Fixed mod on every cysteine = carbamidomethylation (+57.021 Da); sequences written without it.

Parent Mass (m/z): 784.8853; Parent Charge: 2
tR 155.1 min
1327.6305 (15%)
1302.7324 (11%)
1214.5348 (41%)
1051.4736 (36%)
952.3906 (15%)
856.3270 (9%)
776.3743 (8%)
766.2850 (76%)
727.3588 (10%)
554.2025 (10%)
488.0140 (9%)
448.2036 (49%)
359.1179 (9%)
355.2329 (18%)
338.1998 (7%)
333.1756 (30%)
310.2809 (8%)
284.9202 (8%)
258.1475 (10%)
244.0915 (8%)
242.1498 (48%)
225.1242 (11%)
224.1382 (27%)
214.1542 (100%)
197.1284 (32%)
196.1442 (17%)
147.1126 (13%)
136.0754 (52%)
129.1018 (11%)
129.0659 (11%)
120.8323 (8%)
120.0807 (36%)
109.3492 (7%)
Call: QILYGCTTAIN[+0.9840]GEK (90%)
Calculated mass: 1567.7552 Da | Explained intensity: 62% | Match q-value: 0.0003 | Source protein: Enoyl reductase (ER) domain-containing protein (TRIADDRAFT_38130, B3S5J1) | Residues: 240-253 | Order not shown by the fragments: Q1-I2, G5-I10, G12-E13
Annotation:
y1: 147.1126
y3: 333.1756
y4: 448.2036
y10: 1051.4736
y11: 1214.5348
y12: 1327.6305
b2: 242.1498
b3: 355.2329
y1-H2O: 129.1018
y2-H2O: 258.1475
b2-H2O: 224.1382
b2-NH3: 225.1242
a2: 214.1542
p-NH3 2+: 776.3743
imm Y: 136.0754

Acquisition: Source species: Trichoplax sp. H2. Conditions of this sample: material: whole animals. The peptides result from digestion with trypsin. MS/MS on Q Exactive, fragmentation by HCD.